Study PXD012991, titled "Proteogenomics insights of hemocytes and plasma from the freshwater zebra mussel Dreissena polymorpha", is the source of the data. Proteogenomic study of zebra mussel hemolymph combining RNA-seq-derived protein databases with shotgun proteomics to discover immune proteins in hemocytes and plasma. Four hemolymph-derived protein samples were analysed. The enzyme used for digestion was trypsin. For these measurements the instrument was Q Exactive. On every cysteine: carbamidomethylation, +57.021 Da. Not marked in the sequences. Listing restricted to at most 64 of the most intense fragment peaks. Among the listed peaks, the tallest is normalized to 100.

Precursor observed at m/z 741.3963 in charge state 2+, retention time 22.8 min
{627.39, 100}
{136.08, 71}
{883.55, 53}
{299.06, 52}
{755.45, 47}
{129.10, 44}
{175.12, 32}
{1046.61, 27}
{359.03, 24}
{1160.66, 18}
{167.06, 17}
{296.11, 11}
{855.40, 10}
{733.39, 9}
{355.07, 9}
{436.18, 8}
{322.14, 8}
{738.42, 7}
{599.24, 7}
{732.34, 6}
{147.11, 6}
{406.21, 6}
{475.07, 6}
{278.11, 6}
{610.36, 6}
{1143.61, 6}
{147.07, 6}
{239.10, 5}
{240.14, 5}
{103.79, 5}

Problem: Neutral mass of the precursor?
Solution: By the relation M = (m/z − 1.00728) × 2, M is 1480.778 Da.

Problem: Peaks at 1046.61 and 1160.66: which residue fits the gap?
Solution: For a gap of 114.05, the match is asparagine (N), with residue mass 114.04.

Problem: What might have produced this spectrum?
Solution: TGYNYKQPNLKR
Estimated probability: 99%
Runners-up: -

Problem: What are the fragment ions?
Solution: imm. Y 136.08; y1 175.12; int YN 278.11; b3 322.14; int NYK 406.21; b4 436.18; y5-NH3 610.36; y5 627.39; y6-NH3 738.42; y6 755.45; b7 855.40; y7 883.55; y8 1046.61; y9 1160.66

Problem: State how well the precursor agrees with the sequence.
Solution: We calculate m/z 741.3966, so the error is -0.4 ppm.